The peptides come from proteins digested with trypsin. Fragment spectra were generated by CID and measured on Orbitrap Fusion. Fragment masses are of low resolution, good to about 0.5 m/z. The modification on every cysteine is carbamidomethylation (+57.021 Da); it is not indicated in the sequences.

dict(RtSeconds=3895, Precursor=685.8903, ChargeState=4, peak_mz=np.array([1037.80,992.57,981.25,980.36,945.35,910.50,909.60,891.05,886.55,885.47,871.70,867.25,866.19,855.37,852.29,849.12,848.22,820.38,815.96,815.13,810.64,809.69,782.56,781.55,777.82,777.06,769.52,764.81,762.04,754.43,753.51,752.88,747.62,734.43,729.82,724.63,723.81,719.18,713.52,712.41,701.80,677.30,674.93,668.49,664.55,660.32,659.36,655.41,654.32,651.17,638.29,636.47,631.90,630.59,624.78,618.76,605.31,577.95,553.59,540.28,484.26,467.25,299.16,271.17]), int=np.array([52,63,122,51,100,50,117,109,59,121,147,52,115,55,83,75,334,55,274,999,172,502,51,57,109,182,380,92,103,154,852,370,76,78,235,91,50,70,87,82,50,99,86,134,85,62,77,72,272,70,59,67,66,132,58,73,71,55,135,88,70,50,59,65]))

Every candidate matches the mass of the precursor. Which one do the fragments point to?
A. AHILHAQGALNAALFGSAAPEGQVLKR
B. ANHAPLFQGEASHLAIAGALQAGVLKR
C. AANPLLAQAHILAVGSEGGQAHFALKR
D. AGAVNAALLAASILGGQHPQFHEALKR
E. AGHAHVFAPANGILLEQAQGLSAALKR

AGAVNAALLAASILGGQHPQFHEALKR, choice D.

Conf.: almost certain, 99%
Identified fragments: 299.16 [b4], 467.25 [b6-NH3], 484.26 [b6], 540.28 [y14^3], 553.59 [b13-H2O^2], 630.59 [y17^3], 631.90 [y10^2], 654.32 [y18^3], 668.49 [b8], 724.63 [y12^2], 752.88 [y13^2], 753.51 [y6], 754.43 [y6 isotope], 777.06 [y22^3], 781.55 [b9], 809.69 [y14^2], 815.13 [y23^3], 848.22 [b19-H2O^2 or y24^3], 852.29 [b10], 866.19 [y15^2], 871.70 [y25^3], 909.60 [y16^2], 945.35 [y17^2], 992.57 [b12-H2O]